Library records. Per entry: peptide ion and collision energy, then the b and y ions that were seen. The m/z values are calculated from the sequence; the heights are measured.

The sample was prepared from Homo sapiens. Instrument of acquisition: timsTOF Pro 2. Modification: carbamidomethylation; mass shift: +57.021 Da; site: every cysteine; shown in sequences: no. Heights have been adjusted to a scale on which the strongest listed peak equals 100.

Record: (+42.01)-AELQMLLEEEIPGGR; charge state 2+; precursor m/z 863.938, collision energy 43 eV
{243.098, 62} "b2"
{386.215, 100} "y4"
{484.240, 74} "b4"
{615.281, 61} "b5"
{886.427, 44} "y8"
{970.491, 24} "b8"
{999.511, 25} "y9"
{1243.635, 68} "y11"

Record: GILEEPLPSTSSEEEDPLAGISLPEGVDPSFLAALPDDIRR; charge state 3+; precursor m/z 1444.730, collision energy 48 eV
{284.197, 100} "b3"
{542.282, 48} "b5"
{735.907, 77} "y13^2"
{752.419, 47} "b7"
{771.411, 61} "y6"
{936.504, 43} "b9"
{984.513, 87} "y18^2"
{1041.055, 72} "y19^2"

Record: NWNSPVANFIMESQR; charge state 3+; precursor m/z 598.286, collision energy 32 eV
{301.130, 34} "b2"
{390.210, 14} "y3"
{415.172, 28} "b3"
{502.204, 27} "b4"
{519.252, 96} "y4"
{599.257, 19} "b5"
{646.327, 7} "y11^2"
{650.293, 97} "y5"
{698.326, 42} "b6"
{763.377, 100} "y6"
{769.363, 19} "b7"
{883.406, 23} "b8"
{910.445, 19} "y7"
{1024.488, 31} "y8"
{1030.474, 24} "b9"
{1095.525, 37} "y9"
{1291.646, 7} "y11"

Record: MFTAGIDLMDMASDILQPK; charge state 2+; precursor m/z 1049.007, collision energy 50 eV
{279.116, 66} "b2"
{372.224, 74} "y3"
{380.164, 62} "b3"
{485.308, 56} "y4"
{508.222, 51} "b5"
{598.392, 58} "y5"
{621.307, 66} "b6"
{713.419, 46} "y6"
{736.333, 28} "b7"
{800.451, 100} "y7"
{849.417, 59} "b8"
{871.488, 47} "y8"
{980.458, 36} "b9"
{1002.529, 38} "y9"
{1117.556, 33} "y10"
{1226.525, 7} "b11"
{1248.596, 44} "y11"
{1297.562, 16} "b12"
{1361.680, 70} "y12"
{1476.707, 14} "y13"
{1646.813, 25} "y15"

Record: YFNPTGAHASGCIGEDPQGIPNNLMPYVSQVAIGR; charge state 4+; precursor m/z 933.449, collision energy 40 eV
{416.262, 38} "y4"
{545.306, 100} "y10^2"
{610.826, 66} "y11^2"
{643.389, 67} "y6"
{730.421, 77} "y7"
{829.489, 66} "y8"
{839.352, 76} "b16^2"
{887.878, 9} "b17^2"
{951.907, 80} "b18^2"
{980.418, 48} "b19^2"
{992.552, 48} "y9"
{1036.960, 47} "b20^2"
{1089.605, 41} "y10"
{1103.490, 55} "b11"
{1199.530, 42} "b23^2"
{1220.646, 41} "y11"
{1321.592, 46} "b25^2"
{1422.194, 7} "y27^2"

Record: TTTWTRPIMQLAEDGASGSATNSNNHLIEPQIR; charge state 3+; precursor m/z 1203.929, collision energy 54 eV
{503.296, 99} "y8^2"
{513.314, 54} "y4"
{560.317, 61} "y9^2"
{642.357, 100} "y5"
{747.378, 75} "b6"
{755.441, 18} "y6"
{919.461, 52} "y17^2"
{957.515, 61} "b8"
{1005.584, 76} "y8"
{1041.004, 30} "y20^2"
{1088.556, 62} "b9"
{1233.670, 45} "y10"
{1434.745, 47} "y12"
{1535.792, 38} "y13"
{1549.236, 57} "b29^2"

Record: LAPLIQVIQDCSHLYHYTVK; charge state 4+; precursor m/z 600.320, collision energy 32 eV
{510.292, 58} "y4"
{647.351, 98} "y5"
{654.314, 79} "y10^2"
{775.856, 100} "y12^2"
{810.414, 60} "y6"
{923.499, 36} "y7"
{945.962, 8} "y15^2"
{1002.504, 81} "y16^2"

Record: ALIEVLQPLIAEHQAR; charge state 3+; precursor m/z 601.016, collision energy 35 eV
{298.213, 13} "b3"
{374.215, 25} "y3"
{412.722, 18} "y7^2"
{427.255, 38} "b4"
{469.264, 14} "y8^2"
{511.274, 20} "y4"
{517.791, 35} "y9^2"
{526.324, 7} "b5"
{581.820, 31} "y10^2"
{638.362, 27} "y11^2"
{639.408, 14} "b6"
{640.316, 20} "y5"
{687.896, 28} "y12^2"
{711.353, 71} "y6"
{752.418, 31} "y13^2"
{767.466, 15} "b7"
{808.960, 13} "y14^2"
{824.437, 37} "y7"
{865.502, 6} "y15^2"
{937.521, 35} "y8"
{1034.574, 100} "y9"
{1162.633, 21} "y10"
{1275.717, 9} "y11"
{1374.785, 10} "y12"

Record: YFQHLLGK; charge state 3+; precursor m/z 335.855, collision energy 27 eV
{204.134, 100} "y2"
{284.184, 30} "y5^2"
{311.139, 46} "b2"
{317.218, 92} "y3"
{348.214, 21} "y6^2"
{430.302, 20} "y4"
{567.361, 39} "y5"
{576.257, 20} "b4"
{689.341, 39} "b5"
{695.420, 19} "y6"

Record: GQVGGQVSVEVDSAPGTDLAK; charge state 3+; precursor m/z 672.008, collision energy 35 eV
{331.234, 62} "y3"
{342.177, 38} "b4"
{537.277, 35} "y11^2"
{547.309, 39} "y5"
{604.330, 66} "y6"
{626.326, 32} "b7"
{701.383, 100} "y7"
{713.358, 59} "b8"
{772.420, 48} "y8"
{812.426, 37} "b9"
{859.452, 45} "y9"
{941.469, 55} "b10"
{974.479, 71} "y10"
{978.997, 6} "y20^2"
{1073.547, 51} "y11"
{1202.590, 36} "y12"